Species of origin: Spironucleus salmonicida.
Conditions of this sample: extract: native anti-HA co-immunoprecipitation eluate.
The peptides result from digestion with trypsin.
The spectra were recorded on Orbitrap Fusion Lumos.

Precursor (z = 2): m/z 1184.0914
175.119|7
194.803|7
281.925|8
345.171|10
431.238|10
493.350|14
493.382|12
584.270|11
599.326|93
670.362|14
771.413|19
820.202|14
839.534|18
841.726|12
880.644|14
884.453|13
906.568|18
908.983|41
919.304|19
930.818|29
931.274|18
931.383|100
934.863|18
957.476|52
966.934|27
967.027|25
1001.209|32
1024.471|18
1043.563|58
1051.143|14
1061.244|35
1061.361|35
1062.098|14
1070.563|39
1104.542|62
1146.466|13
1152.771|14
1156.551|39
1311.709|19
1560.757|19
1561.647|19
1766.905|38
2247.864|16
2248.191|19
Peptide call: IEQETPETQQILGETAPAGAQR (confidence 0.90)
Chemical formula: C99H163N29O38
Calculated mass: 2366.1714 Da
Intensity explained: 27%
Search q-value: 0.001
Species: Spironucleus salmonicida
Measured neutral mass: 2366.168 Da
Order not fixed by the main ion series: I1-T5, P6-Q9, Q10-I11, G13-E14, P17-A18, G19-Q21
Annotation: y6 at 599.326; y10 at 957.476; y11 at 1070.563; y17 at 1766.905; y13 at 1311.709; y8 at 771.413; y7 at 670.362; internal-PETQQ at 584.270; y4 at 431.238; y1 at 175.119